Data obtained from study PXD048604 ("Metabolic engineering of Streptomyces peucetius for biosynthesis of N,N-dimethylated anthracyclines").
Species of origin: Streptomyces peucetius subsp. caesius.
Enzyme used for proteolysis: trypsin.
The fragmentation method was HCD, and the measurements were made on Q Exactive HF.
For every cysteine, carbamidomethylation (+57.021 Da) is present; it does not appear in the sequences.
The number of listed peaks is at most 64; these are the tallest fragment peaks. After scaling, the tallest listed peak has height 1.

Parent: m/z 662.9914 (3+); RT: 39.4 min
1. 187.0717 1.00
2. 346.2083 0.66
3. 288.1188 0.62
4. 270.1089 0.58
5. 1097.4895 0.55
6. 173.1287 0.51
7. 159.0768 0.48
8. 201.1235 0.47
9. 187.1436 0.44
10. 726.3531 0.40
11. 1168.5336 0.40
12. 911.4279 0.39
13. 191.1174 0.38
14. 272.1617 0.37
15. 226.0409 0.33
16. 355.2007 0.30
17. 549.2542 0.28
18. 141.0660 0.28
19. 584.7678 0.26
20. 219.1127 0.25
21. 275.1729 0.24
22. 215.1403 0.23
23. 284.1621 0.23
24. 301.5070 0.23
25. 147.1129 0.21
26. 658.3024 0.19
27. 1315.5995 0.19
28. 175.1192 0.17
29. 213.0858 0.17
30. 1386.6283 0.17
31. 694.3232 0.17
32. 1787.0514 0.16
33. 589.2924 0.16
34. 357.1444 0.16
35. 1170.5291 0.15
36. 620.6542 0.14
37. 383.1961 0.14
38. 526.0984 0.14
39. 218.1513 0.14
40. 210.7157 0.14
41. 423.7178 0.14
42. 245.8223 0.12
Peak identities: 147.1129: y1 +K | 218.1513: y2 +A | 275.1729: y3 +G | 346.2083: y4 +A | 589.2924: y6 +QD | 726.3531: y7 +H | 911.4279: y9 +GQ | 1097.4895: y11 +GE | 549.2542: y11 2+ | 1168.5336: y12 +A | 584.7678: y12 2+ | 1315.5995: y13 +F | 658.3024: y13 2+ | 1386.6283: y14 +A | 187.0717: b2 +GE | 288.1188: b3 +T | 201.1235: y2-NH3 | 270.1089: b3-H2O | 383.1961: b4-H2O | 159.0768: a2 | 187.1436: internal TL-CO | 191.1174: internal AF-CO | 215.1403: internal TL | 219.1127: internal AF | 272.1617: internal SIA
Peptide: GETLSIAFAGEGQHQDAGAK
Match confidence: near certain
Chemical formula: C84H131N25O31
Error: +4.1 ppm
Backbone bonds with an ion: 13 of 19
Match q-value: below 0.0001
Protein: Fe-S cluster assembly protein SufB (sufB, A0ABY6I3C7)
Location: 319-338
Organism: Streptomyces peucetius
Measured neutral mass: 1985.952 Da